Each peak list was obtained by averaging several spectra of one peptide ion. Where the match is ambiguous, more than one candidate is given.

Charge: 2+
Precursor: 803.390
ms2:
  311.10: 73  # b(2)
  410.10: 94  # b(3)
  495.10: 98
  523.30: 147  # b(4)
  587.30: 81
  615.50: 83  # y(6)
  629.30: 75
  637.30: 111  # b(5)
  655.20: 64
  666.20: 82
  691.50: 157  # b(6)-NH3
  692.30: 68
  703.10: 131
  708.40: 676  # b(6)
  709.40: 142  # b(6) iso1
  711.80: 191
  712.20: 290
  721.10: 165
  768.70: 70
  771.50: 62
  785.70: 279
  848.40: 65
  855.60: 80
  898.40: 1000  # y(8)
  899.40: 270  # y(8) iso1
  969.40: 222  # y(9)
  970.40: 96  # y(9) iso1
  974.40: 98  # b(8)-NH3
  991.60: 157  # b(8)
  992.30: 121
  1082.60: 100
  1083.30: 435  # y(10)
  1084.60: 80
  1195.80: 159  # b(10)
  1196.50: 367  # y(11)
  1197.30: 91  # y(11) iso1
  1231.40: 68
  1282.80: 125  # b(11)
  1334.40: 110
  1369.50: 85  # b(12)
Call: FYVINAPWGFSSAF
How sure: 99%
Other candidates: none
Modifications: none
Chemical formula: C81H104N16O19
Calculated mass: 1604.7664 Da
Explained intensity: 67%
Bond coverage: 9 of 13
Order not shown by the fragments: F1-Y2, P7-W8, G9-F10, A13-F14

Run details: Derived from Schizosaccharomyces pombe. Fragmentation mode: CID. The fragment scans are low resolution (about ±0.5 m/z).